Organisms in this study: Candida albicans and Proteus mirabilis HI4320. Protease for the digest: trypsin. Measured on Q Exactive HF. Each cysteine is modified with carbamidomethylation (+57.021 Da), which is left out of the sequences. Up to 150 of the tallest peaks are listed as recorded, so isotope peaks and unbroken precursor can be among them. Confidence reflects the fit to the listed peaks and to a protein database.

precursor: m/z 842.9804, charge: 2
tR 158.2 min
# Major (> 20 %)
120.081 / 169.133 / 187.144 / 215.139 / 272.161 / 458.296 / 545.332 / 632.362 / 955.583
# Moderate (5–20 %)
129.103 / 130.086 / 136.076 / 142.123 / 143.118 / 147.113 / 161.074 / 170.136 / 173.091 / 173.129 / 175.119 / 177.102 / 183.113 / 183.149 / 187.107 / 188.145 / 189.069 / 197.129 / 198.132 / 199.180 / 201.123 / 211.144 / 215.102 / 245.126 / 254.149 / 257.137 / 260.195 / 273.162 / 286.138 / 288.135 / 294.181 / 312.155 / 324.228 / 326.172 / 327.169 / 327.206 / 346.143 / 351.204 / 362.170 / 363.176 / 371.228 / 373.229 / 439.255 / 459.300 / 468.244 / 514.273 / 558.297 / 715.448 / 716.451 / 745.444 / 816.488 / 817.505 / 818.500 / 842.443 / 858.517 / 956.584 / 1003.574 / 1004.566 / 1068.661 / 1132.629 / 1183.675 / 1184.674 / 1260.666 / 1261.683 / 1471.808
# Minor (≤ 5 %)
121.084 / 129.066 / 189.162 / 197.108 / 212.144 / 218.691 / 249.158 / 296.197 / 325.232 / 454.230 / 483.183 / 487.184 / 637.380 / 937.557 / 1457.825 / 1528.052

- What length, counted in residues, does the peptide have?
  16 residues.

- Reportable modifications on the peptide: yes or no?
  No modification to report.

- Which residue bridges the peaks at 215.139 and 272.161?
  gap=57.022; residue=glycine (G); residue mass=57.021

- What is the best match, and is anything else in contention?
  {"TIGMVDLPLLSSPTLK": 0.98}

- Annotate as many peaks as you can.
  y1-H2O 129.103, y1-NH3 130.086, y1 147.113, int. GM-CO 161.074, int. LS-CO 173.129, int. LS-H2O 183.113, int. LP-CO 183.149, int. VD-CO 187.107, a2 187.144, a2 isotope 188.145, int. GM 189.069, b2-H2O 197.129, int. LS 201.123, int. LP 211.144, int. VD 215.102, b2 215.139, b3-H2O 254.149, y2 260.195, b3 272.161, b3 isotope 273.162, int. SPT 286.138, int. GMV 288.135, int. LPL 324.228, int. DLP 326.172, int. MVD 346.143, int. DLPL 439.255, y4 458.296, y4 isotope 459.300, y5 545.332, y6 632.362, y7 745.444, y8 858.517, y9-H2O 937.557, y9 955.583, y9 isotope 956.584, y10 1068.661, y11 1183.675, y11 isotope 1184.674

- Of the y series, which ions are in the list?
  y1, y2, y4, y5, y6, y7, y8, y9, y10 and y11.

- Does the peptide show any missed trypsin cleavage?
  No site was missed.